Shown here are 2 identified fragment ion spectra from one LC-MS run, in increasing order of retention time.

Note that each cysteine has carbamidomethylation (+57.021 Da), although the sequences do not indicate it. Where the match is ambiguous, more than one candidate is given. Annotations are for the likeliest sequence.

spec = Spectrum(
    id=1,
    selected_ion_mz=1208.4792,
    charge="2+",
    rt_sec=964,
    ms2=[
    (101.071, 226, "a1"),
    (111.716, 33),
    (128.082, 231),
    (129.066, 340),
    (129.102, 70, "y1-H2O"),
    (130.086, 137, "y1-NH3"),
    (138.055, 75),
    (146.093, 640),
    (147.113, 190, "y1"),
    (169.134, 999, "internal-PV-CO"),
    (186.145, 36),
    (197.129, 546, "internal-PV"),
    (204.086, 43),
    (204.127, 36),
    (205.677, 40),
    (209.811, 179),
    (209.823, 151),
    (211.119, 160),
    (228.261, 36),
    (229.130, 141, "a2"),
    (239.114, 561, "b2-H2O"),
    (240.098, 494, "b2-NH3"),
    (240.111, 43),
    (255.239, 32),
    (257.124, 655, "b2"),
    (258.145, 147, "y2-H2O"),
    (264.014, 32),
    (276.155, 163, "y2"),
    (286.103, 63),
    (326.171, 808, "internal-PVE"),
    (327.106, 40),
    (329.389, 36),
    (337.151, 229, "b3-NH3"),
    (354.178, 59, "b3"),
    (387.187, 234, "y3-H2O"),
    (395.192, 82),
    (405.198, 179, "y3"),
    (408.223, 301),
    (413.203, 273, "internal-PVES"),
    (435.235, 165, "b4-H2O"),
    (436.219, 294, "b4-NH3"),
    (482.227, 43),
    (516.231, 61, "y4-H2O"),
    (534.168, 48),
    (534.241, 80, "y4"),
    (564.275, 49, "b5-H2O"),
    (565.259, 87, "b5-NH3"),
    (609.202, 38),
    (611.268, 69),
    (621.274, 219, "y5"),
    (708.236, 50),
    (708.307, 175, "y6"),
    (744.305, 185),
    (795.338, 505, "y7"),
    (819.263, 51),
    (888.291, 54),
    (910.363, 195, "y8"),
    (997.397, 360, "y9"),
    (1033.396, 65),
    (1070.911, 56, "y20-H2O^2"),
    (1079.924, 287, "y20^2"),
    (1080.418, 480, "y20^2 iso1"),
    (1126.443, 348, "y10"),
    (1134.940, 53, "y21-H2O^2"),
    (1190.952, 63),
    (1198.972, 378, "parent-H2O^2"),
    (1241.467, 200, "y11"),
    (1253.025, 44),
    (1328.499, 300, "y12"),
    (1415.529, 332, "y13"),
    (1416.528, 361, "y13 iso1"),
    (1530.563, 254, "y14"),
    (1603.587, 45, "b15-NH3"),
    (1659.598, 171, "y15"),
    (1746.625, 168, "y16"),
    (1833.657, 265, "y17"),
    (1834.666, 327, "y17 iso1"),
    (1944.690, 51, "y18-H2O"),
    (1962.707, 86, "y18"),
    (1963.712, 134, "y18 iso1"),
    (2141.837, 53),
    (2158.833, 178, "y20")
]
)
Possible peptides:
* QQPVESSEDSSDESDSSSEEEK picked at isotope +1 0.90
Modified residues: none
Protein's organism: Homo sapiens

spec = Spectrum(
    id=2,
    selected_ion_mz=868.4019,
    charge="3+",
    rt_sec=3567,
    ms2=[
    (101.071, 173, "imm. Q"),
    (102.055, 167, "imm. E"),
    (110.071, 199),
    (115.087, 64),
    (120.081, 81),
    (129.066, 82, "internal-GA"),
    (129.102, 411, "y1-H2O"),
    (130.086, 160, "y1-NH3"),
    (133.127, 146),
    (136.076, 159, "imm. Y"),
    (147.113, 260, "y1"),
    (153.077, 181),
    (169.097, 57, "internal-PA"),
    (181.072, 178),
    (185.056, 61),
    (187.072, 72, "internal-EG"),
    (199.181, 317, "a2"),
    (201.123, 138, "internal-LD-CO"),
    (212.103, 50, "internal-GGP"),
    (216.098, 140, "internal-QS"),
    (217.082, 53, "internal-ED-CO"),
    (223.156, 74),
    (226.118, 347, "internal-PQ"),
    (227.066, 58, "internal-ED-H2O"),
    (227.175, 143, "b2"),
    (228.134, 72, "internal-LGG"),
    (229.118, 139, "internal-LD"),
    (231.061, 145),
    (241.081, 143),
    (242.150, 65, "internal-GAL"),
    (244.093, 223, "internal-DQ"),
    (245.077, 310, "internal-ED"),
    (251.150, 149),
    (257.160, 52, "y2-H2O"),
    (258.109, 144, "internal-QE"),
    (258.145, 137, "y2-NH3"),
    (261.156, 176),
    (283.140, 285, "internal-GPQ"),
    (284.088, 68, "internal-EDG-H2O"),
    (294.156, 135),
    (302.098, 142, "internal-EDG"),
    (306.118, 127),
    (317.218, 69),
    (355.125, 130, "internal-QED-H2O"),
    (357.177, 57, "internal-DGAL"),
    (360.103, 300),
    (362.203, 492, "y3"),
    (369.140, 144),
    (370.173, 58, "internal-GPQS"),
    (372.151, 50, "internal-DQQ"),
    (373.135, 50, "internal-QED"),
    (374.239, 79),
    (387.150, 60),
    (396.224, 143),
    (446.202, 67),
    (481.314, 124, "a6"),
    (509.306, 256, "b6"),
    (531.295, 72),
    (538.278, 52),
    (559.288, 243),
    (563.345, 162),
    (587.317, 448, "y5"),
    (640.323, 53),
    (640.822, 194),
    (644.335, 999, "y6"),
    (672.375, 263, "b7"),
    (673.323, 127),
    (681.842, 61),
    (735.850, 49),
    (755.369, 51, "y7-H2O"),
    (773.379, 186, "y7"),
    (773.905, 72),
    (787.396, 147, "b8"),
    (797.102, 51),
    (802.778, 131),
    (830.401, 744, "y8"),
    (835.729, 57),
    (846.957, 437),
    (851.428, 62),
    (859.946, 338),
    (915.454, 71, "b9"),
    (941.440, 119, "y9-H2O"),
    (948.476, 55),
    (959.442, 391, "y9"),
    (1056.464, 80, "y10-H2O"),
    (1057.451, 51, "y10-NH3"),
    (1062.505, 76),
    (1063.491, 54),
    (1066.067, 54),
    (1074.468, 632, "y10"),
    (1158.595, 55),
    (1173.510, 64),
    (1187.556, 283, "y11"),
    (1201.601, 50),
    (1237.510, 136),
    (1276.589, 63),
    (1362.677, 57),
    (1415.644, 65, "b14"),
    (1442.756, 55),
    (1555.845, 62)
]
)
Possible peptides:
* ILGGPAYDQQEDGALDEGEGPQSQK picked at isotope +1 0.90
Modified residues: none
Protein's organism: Homo sapiens

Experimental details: Derived from Homo sapiens. Proteolysis was carried out with trypsin. Fragmentation mode: HCD.